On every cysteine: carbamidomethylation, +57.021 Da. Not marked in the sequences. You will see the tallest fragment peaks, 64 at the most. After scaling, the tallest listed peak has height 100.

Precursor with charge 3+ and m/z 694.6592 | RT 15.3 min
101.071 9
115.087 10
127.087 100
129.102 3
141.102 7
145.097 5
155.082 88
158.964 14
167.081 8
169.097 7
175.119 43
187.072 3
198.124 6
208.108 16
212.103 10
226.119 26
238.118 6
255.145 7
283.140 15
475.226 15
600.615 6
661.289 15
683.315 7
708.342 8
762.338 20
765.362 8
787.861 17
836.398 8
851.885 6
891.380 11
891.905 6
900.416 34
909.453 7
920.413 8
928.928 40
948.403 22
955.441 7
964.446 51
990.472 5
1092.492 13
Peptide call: GPSGPQGPRGDKGETGEQGDR, strong, 90%
Mods: none | Precursor error: +1.7 ppm | Intensity explained: 63% | Backbone bonds with an ion: 7 of 20 | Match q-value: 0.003
Ion assignments:
m/z 101.071: imm(Q)
m/z 127.087: a2
m/z 155.082: b2
m/z 175.119: y1
m/z 187.072: int. GE
m/z 198.124: int. PQ-CO
m/z 226.119: int. PQ
m/z 238.118: y4(2+)
m/z 283.140: int. GPQ
m/z 475.226: y4
m/z 661.289: y6
m/z 762.338: y7
m/z 891.380: y8
m/z 948.403: y9
m/z 955.441: y19-H2O(2+)
m/z 964.446: y19(2+)

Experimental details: Peptides were produced with trypsin as the protease. The instrument in this experiment was Q Exactive.